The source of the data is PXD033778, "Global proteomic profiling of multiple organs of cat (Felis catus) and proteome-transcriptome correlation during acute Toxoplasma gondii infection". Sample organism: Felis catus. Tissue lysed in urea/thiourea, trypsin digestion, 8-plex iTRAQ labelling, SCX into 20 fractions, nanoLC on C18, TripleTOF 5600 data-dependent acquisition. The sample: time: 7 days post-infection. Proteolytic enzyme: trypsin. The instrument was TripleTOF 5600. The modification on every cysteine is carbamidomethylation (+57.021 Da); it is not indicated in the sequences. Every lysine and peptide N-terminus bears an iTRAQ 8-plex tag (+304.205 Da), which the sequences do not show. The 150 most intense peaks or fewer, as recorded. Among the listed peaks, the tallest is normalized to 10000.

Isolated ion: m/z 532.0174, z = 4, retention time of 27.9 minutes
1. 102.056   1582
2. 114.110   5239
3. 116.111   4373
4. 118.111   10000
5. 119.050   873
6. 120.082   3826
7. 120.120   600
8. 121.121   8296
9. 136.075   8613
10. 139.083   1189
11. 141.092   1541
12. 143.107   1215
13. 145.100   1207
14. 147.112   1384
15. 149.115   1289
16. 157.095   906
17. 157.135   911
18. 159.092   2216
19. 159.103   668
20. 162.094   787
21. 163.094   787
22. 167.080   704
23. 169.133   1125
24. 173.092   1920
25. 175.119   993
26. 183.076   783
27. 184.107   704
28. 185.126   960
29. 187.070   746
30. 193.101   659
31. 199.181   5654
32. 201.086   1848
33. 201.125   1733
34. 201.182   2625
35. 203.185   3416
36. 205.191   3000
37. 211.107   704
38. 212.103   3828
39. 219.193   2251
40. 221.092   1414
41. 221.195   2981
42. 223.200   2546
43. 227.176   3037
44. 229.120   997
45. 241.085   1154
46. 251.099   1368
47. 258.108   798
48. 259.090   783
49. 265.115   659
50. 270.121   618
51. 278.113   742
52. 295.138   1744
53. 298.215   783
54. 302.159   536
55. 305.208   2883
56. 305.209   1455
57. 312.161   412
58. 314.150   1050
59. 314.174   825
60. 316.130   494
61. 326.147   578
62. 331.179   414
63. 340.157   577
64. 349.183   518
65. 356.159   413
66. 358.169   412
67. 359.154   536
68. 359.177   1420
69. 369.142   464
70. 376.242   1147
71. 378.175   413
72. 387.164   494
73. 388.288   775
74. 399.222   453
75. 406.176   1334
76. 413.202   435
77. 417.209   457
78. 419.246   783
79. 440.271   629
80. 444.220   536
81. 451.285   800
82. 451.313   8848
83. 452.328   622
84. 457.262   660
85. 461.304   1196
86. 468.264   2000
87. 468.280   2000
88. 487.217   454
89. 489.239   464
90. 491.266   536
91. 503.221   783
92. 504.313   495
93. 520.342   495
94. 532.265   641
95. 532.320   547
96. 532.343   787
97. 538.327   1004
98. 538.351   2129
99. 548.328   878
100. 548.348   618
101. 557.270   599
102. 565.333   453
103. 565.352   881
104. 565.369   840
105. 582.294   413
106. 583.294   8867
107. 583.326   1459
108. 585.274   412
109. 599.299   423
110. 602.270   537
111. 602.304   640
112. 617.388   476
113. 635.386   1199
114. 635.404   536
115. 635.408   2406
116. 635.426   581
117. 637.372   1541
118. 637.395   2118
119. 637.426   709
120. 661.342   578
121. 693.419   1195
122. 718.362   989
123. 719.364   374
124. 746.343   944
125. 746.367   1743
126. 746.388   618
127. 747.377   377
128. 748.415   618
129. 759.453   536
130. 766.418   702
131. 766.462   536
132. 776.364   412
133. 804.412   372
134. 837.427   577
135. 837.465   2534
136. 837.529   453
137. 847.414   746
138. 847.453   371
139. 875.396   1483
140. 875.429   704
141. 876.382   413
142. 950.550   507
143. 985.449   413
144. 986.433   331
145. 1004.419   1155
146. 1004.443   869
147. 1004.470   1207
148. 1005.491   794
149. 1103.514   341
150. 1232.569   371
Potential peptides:
- YDYEEVEAEGANK (confident, 99%)
Modifications: only the fixed ones
Elemental formula: C79[13C]14H141N21[15N]2O33
Calculated monoisotopic mass: 2124.0473 Da
Backbone bonds with an ion: 10 of 12
From protein: Phosphoglucomutase 1 (PGM1, A0ABI7YEA0)
Observed mass: 2124.040 Da
Fragment ions:
mz,ion
451.313,y1 +K
565.369,y2 +N
693.419,y4 +GA
468.280,b1 +Y
583.294,b2 +D
746.367,b3 +Y
875.396,b4 +E
1004.443,b5 +E
1103.514,b6 +V
1232.569,b7 +E
548.328,y2-NH3
1005.491,y7-NH3
986.433,b5-H2O
440.271,a1
718.362,a3
847.414,a4
258.108,int. AEG
136.075,imm Y
305.209,whole tag
114.110,tag reporter
116.111,tag reporter
118.111,tag reporter
120.120,tag reporter
121.121,tag reporter
719.364,a3 13C
747.377,b3 13C